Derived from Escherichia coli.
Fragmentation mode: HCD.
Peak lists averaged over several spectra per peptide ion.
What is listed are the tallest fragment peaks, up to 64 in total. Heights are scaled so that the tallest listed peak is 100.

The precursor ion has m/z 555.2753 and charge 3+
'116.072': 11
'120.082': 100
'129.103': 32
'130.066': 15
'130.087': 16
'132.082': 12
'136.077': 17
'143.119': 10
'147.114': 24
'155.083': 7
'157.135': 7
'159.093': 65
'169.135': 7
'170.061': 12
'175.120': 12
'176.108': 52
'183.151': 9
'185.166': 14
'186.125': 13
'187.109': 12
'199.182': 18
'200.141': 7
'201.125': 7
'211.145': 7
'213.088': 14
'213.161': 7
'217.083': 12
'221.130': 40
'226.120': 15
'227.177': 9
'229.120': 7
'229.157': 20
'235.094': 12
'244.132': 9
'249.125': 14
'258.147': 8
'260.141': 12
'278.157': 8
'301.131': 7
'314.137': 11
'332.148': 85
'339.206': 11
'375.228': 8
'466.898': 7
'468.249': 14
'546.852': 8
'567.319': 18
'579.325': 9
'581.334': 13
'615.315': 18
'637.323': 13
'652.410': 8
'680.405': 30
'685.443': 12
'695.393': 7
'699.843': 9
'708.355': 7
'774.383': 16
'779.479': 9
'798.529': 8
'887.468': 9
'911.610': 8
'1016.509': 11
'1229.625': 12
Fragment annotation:
mz,ion
120.082,immonium F
129.103,y1-H2O+
130.087,y1-NH3+
147.114,y1+
159.093,immonium W
221.130,a2+
249.125,b2+
258.147,y2-H2O+
301.131,int WGG
375.228,y3+
615.315,y11++
637.323,y5+
699.843,y12-NH3++
708.355,y12++
774.383,y6+
887.468,y7+
1016.509,y8+
1229.625,y11+
ID: FTWGGVELHFDVEK - very strong, 99%
PTMs: none
Elemental formula: C79H110N18O22
Cleavages seen: 8 of 13
Order taken from the database: F1-T2, G4-V6, F10-D11, V12-E13